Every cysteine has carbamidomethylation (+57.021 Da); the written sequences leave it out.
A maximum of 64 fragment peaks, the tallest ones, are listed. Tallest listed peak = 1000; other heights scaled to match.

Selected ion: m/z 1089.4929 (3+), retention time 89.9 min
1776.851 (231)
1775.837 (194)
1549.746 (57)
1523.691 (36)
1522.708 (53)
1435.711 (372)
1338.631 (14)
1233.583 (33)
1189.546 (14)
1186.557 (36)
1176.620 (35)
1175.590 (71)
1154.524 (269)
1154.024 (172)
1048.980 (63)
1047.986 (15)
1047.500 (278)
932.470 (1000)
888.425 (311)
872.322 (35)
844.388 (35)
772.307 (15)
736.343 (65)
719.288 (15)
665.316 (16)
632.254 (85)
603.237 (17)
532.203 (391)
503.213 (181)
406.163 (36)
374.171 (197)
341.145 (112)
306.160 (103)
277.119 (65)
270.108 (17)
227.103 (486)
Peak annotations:
* 306.160 = y2
* 665.316 = y5
* 736.343 = y6
* 932.470 = y8
* 1047.500 = y9
* 1175.590 = y10
* 1435.711 = y12
* 1549.746 = y13
* 1775.837 = y15
* 888.425 = y15²⁺
* 1047.986 = y18²⁺
* 1154.024 = y20²⁺
* 1189.546 = y21²⁺
* 227.103 = int PE
* 270.108 = int PDG
* 277.119 = int EF
* 341.145 = int PEN
* 374.171 = int PEF
* 406.163 = int EFE
* 503.213 = int PEFE
* 532.203 = int PDGFD
* 632.254 = int PEFEE
* 719.288 = int PEFEES
* 1154.524 = y20²⁺ 13C
* 1776.851 = y15 13C
Candidates:
  GLPEFEESAPDGFDPENPYKDPVAMVEMR, 90%
Explained intensity: 93%; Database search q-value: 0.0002; Residues whose order the peaks leave open: G1-S8, P10-D11, G12-D14, P15-E16, P18-Y19, P22-V23, M25-E27, M28-R29

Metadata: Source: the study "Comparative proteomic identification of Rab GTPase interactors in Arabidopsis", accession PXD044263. The sample originates from Arabidopsis thaliana. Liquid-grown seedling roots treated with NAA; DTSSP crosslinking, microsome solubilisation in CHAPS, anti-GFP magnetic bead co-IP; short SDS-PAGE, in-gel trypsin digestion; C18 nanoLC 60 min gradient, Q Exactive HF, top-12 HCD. Recorded for this sample: strain: Col-0; material: roots; treatment: naphthyl acetic acid; dose: 5 µM; time: 3 days after treatment (17 days growth); medium: 0.3x Murashige and Skoog, 1% sucrose, liquid; extract: anti-GFP co-immunoprecipitation of crosslinked microsomes. The protease used was trypsin.